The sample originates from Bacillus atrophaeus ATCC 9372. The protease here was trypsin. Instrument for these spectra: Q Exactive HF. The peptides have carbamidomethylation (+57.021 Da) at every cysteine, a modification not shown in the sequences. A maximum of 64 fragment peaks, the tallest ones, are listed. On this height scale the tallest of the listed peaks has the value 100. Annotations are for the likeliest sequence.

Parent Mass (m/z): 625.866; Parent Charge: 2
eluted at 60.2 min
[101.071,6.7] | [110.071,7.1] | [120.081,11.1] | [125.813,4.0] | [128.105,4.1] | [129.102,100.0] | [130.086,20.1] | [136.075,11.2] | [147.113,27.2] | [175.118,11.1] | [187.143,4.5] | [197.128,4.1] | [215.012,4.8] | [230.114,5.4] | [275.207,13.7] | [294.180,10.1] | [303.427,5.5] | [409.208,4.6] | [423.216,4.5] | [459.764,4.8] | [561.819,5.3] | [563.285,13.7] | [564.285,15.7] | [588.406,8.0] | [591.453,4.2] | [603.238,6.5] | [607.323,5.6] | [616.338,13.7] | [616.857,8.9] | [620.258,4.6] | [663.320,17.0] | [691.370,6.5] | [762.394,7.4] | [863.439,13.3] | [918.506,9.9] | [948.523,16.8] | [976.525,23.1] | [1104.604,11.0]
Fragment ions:
imm F 120.081
y1-H2O 129.102
y1-NH3 130.086
y1 147.113
y2 275.207
b7-H2O^2 423.216
y5 588.406
p-H2O^2 616.857
b5 663.320
b6 762.394
b7 863.439
a8 948.523
b8 976.525
b9 1104.604
Candidates, best first:
* RFFPDVTLKK 0.99
Elemental formula: C60H95N15O14 | Calculated mass: 1249.7183 Da | Share of listed intensity explained: 62% | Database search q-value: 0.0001 | Protein's organism: Bacillus atrophaeus | Precursor neutral mass: 1249.717 Da